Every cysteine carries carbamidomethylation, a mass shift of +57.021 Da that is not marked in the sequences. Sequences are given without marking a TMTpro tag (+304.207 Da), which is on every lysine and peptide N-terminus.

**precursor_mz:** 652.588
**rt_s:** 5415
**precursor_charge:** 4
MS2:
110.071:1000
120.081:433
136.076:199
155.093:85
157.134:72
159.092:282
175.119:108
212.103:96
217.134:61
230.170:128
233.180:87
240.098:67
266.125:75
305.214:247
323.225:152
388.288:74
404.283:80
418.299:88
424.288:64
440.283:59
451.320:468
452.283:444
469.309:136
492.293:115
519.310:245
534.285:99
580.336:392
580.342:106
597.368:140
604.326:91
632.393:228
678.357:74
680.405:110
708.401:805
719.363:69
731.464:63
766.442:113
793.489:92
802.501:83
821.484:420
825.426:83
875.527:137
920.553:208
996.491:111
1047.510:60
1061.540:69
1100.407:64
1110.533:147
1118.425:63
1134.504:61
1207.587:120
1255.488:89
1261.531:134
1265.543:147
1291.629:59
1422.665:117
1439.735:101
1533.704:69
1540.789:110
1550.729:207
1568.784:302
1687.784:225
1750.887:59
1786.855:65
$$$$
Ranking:
- FQQLVHQMTELCWEK plus a sodium ion in place of a proton (+21.982 Da), site not determined: 90%
Protein: Mitochondrial import inner membrane translocase subunit Tim8 A (Timm8a, Q9WVA1) | Residues: 32-46 | Observed mass: 2606.323 Da
Fragment assignments: 110.071 immonium H; 120.081 immonium F; 159.092 immonium W; 266.125 internal-HQ; 305.214 intact tag; 424.288 a1; 451.320 y1; 452.283 b1; 580.342 b2; 680.405 a3; 708.401 b3; 719.363 y14(3+); 766.442 y3; 793.489 a4; 821.484 b4; 920.553 b5; 1291.629 y7; 1422.665 y8; 1533.704 y9-NH3; 1540.789 a10; 1550.729 y9; 1568.784 b10; 1687.784 y10; 1786.855 y11

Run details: The sample is from Rattus norvegicus. Recorded for this sample: material: hippocampus; time: aged (70 weeks old at start); tmt mix: ethanol gavage and water gavage rats; fraction: 15. Protease used: trypsin. Source instrument: Q Exactive HF.